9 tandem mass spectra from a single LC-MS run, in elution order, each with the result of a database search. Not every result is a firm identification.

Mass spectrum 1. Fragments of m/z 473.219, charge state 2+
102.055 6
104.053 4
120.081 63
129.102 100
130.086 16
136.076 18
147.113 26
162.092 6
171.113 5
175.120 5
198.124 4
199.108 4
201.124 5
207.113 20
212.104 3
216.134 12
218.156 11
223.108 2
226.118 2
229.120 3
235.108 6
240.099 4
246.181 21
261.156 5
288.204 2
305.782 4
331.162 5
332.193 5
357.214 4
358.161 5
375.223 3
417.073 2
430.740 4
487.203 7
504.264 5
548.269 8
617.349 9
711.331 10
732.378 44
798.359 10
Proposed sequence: FSYTDANK (prob. 99%)
Identified fragments:
102.055 6 ?
104.053 4 ?
120.081 63 Imm-F
129.102 100 y(1)-H2O
130.086 16 y(1)-NH3
136.076 18 Imm-Y
147.113 26 y(1)
162.092 6 ?
171.113 5 ?
175.120 5 ?
198.124 4 ?
199.108 4 ?
201.124 5 ?
207.113 20 a(2)
212.104 3 ?
216.134 12 ?
218.156 11 ?
223.108 2 ?
226.118 2 ?
229.120 3 ?
235.108 6 b(2)
240.099 4 ?
246.181 21 ?
261.156 5 y(2)
288.204 2 ?
305.782 4 ?
331.162 5 ?
332.193 5 y(3)
357.214 4 ?
358.161 5 ?
375.223 3 ?
417.073 2 ?
430.740 4 ?
487.203 7 ?
504.264 5 ?
548.269 8 y(5)
617.349 9 ?
711.331 10 y(6)
732.378 44 ?
798.359 10 y(7)

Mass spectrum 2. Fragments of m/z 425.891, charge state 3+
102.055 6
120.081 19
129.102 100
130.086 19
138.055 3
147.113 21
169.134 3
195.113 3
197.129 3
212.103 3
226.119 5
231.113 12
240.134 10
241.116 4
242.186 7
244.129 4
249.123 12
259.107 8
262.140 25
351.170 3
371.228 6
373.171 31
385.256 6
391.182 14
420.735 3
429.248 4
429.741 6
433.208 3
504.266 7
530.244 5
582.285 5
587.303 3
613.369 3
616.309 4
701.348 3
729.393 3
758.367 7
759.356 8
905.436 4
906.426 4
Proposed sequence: LKEFGNT(-h2o)LEDK (prob. 90%)
Identified fragments:
102.055 6 Imm-E
120.081 19 Imm-F
129.102 100 y(1)-H2O
130.086 19 y(1)-NH3
138.055 3 ?
147.113 21 y(1)
169.134 3 T(-h2o)L-CO internal
195.113 3 ?
197.129 3 T(-h2o)L internal
212.103 3 ?
226.119 5 ?
231.113 12 ?
240.134 10 ?
241.116 4 ?
242.186 7 b(2)
244.129 4 y(2)-H2O
249.123 12 ?
259.107 8 ?
262.140 25 y(2)
351.170 3 ?
371.228 6 b(3)
373.171 31 y(3)-H2O
385.256 6 ?
391.182 14 y(3)
420.735 3 ?
429.248 4 ?
429.741 6 ?
433.208 3 ?
504.266 7 y(4)
530.244 5 ?
582.285 5 ?
587.303 3 y(5)
613.369 3 ?
616.309 4 ?
701.348 3 y(6)
729.393 3 ?
758.367 7 y(7)
759.356 8 ?
905.436 4 y(8)
906.426 4 ?

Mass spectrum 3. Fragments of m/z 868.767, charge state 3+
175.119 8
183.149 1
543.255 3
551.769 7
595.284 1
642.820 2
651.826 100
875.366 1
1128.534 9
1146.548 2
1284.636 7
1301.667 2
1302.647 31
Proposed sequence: unidentified

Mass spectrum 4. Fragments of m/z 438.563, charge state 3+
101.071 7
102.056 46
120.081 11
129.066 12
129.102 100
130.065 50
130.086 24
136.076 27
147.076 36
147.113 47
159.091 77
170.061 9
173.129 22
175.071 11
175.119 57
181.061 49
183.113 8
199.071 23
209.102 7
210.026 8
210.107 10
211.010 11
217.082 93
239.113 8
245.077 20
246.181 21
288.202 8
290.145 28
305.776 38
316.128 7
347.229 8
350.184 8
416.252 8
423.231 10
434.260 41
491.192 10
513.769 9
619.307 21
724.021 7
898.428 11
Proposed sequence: SSLKDYWSTVK (prob. 99%)
Identified fragments:
101.071 7 ?
102.056 46 ?
120.081 11 ?
129.066 12 ?
129.102 100 y(1)-H2O
130.065 50 ?
130.086 24 y(1)-NH3
136.076 27 Imm-Y
147.076 36 a(2)
147.113 47 y(1)
159.091 77 Imm-W
170.061 9 ?
173.129 22 ?
175.071 11 b(2)
175.119 57 ?
181.061 49 ?
183.113 8 ?
199.071 23 ?
209.102 7 ?
210.026 8 ?
210.107 10 ?
211.010 11 ?
217.082 93 ?
239.113 8 ?
245.077 20 ?
246.181 21 y(2)
288.202 8 ?
290.145 28 ?
305.776 38 ?
316.128 7 ?
347.229 8 y(3)
350.184 8 ?
416.252 8 b(4)
423.231 10 ?
434.260 41 y(4)
491.192 10 ?
513.769 9 y(8)^2
619.307 21 ?
724.021 7 ?
898.428 11 y(7)

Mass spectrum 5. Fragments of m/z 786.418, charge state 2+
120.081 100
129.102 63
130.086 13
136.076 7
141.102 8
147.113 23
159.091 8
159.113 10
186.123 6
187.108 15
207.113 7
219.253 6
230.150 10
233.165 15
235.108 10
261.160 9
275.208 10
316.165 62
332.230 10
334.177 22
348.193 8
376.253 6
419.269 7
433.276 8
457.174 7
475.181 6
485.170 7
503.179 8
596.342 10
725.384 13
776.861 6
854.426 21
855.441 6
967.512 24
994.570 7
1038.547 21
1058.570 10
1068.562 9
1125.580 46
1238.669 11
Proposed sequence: VSFLSALEEYTK(cam)K (prob. 70%)
Identified fragments:
120.081 100 Imm-F
129.102 63 y(1)-H2O
130.086 13 y(1)-NH3
136.076 7 Imm-Y
141.102 8 ?
147.113 23 y(1)
159.091 8 ?
159.113 10 a(2)
186.123 6 ?
187.108 15 b(2)
207.113 7 SF-CO internal
219.253 6 ?
230.150 10 ?
233.165 15 FL-CO internal
235.108 10 SF internal
261.160 9 FL internal
275.208 10 ?
316.165 62 b(3)-H2O
332.230 10 y(2)
334.177 22 b(3)
348.193 8 SFL internal
376.253 6 ?
419.269 7 ?
433.276 8 y(3)
457.174 7 ?
475.181 6 ?
485.170 7 ?
503.179 8 ?
596.342 10 y(4)
725.384 13 y(5)
776.861 6 ?
854.426 21 y(6)
855.441 6 ?
967.512 24 y(7)
994.570 7 ?
1038.547 21 y(8)
1058.570 10 ?
1068.562 9 ?
1125.580 46 y(9)
1238.669 11 y(10)

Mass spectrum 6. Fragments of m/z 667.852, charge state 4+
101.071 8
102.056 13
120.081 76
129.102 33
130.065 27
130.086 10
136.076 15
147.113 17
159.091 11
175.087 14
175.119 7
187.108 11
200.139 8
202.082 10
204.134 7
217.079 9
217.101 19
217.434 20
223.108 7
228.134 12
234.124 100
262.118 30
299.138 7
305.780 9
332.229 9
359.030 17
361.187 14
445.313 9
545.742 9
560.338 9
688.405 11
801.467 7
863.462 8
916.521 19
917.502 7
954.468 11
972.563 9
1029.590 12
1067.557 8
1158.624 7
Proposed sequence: NFVASHIANILNSEELDIQDLK(cam)K (prob. 75%)
Identified fragments:
101.071 8 Imm-Q
102.056 13 Imm-E
120.081 76 Imm-F
129.102 33 y(1)-H2O
130.065 27 ?
130.086 10 y(1)-NH3
136.076 15 ?
147.113 17 y(1)
159.091 11 ?
175.087 14 ?
175.119 7 ?
187.108 11 ?
200.139 8 NI-CO internal
202.082 10 NS internal
204.134 7 ?
217.079 9 SE internal
217.101 19 ?
217.434 20 ?
223.108 7 ?
228.134 12 NI internal
234.124 100 a(2)
262.118 30 b(2)
299.138 7 ?
305.780 9 ?
332.229 9 y(2)
359.030 17 ?
361.187 14 b(3)
445.313 9 y(3)
545.742 9 ?
560.338 9 y(4)
688.405 11 y(5)
801.467 7 y(6)
863.462 8 ?
916.521 19 y(7)
917.502 7 ?
954.468 11 b(9)
972.563 9 ?
1029.590 12 y(8)
1067.557 8 b(10)
1158.624 7 y(9)

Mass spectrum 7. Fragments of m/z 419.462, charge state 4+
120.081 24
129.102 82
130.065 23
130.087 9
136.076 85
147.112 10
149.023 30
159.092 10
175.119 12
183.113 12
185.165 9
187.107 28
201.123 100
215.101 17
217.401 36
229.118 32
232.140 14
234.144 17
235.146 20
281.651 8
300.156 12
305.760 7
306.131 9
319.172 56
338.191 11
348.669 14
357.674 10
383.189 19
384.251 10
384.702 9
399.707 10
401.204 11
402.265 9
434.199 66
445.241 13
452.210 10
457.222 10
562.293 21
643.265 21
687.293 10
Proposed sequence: DLATVYVDVLKDSGR, carrying an aluminium ion in place of three protons (+23.958 Da) at an undetermined site (prob. 90%)
Identified fragments:
120.081 24 ?
129.102 82 ?
130.065 23 ?
130.087 9 ?
136.076 85 Imm-Y
147.112 10 ?
149.023 30 ?
159.092 10 ?
175.119 12 y(1)
183.113 12 ?
185.165 9 ?
187.107 28 ?
201.123 100 a(2)
215.101 17 ?
217.401 36 ?
229.118 32 b(2)
232.140 14 y(2)
234.144 17 ?
235.146 20 ?
281.651 8 y(5)^2
300.156 12 b(3)
305.760 7 ?
306.131 9 ?
319.172 56 y(3)
338.191 11 y(6)^2
348.669 14 ?
357.674 10 ?
383.189 19 b(4)-H2O
384.251 10 ?
384.702 9 ?
399.707 10 ?
401.204 11 b(4)
402.265 9 ?
434.199 66 y(4)
445.241 13 ?
452.210 10 ?
457.222 10 y(8)^2
562.293 21 y(5)
643.265 21 ?
687.293 10 ?

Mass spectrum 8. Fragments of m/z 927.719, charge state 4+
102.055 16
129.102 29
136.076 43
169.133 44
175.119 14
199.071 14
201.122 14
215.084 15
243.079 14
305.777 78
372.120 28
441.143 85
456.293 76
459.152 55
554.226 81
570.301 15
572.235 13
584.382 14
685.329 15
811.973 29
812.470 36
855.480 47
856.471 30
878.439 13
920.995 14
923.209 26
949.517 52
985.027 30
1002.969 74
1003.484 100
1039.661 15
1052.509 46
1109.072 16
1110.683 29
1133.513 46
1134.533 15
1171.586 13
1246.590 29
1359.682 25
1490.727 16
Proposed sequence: GRDGAIDLGYDLLMTM(ox)AGMSGGPMGLAISAALKPALR selected as M+1 (prob. 85%)
Identified fragments:
102.055 16 ?
129.102 29 ?
136.076 43 Imm-Y
169.133 44 ?
175.119 14 y(1)
199.071 14 ?
201.122 14 IS internal
215.084 15 ?
243.079 14 ?
305.777 78 ?
372.120 28 ?
441.143 85 ?
456.293 76 y(4)
459.152 55 ?
554.226 81 ?
570.301 15 b(6)
572.235 13 ?
584.382 14 y(5)
685.329 15 b(7)
811.973 29 y(17)^2
812.470 36 y(17)^2+i
855.480 47 y(18)^2
856.471 30 ?
878.439 13 ?
920.995 14 y(19)^2
923.209 26 parent-NH3^4
949.517 52 y(20)^2
985.027 30 y(21)^2
1002.969 74 ?
1003.484 100 ?
1039.661 15 y(10)
1052.509 46 ?
1109.072 16 y(23)^2
1110.683 29 y(11)
1133.513 46 b(11)
1134.533 15 ?
1171.586 13 ?
1246.590 29 b(12)
1359.682 25 b(13)
1490.727 16 b(14)

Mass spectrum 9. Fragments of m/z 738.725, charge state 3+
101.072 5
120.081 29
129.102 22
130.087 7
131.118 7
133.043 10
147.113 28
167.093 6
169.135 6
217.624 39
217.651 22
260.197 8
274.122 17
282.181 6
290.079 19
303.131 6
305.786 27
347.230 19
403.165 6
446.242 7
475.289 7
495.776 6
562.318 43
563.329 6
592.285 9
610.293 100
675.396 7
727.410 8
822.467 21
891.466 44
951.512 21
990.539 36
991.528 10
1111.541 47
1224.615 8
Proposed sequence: (cam)-HSITNPLAVLC(cam)EFISQSIK (prob. 40%); or H(cam)SITNPLAVLC(cam)EFISQSIK (prob. 30%)
These differ only in where the modification sits.
Identified fragments, assuming the first:
101.072 5 Imm-Q
120.081 29 Imm-F
129.102 22 y(1)-H2O
130.087 7 y(1)-NH3
131.118 7 ?
133.043 10 Imm-C(cam)
147.113 28 y(1)
167.093 6 a(1)
169.135 6 ?
217.624 39 ?
217.651 22 ?
260.197 8 y(2)
274.122 17 LC(cam) internal
282.181 6 PLA internal
290.079 19 C(cam)E internal
303.131 6 SQS internal
305.786 27 ?
347.230 19 y(3)
403.165 6 LC(cam)E internal
446.242 7 b(8)^2
475.289 7 y(4)
495.776 6 b(9)^2
562.318 43 y(5)
563.329 6 ?
592.285 9 b(5)-H2O
610.293 100 b(5)
675.396 7 y(6)
727.410 8 ?
822.467 21 y(7)
891.466 44 b(8)
951.512 21 y(8)
990.539 36 b(9)
991.528 10 ?
1111.541 47 y(9)
1224.615 8 y(10)

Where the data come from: The sample was taken from Homo sapiens. The study characterises the protein composition of HDL particles isolated from plasma of non-diabetic hemodialysis patients and compares it with HDL from healthy potential kidney donors. Label-free quantification identifies HDL proteins that are more or less abundant in hemodialysis patients. Recorded for this sample: material: HDL from plasma; clinical group: hemodialysis, non-diabetic. Proteins were proteolysed with trypsin. MS/MS acquired on Q Exactive.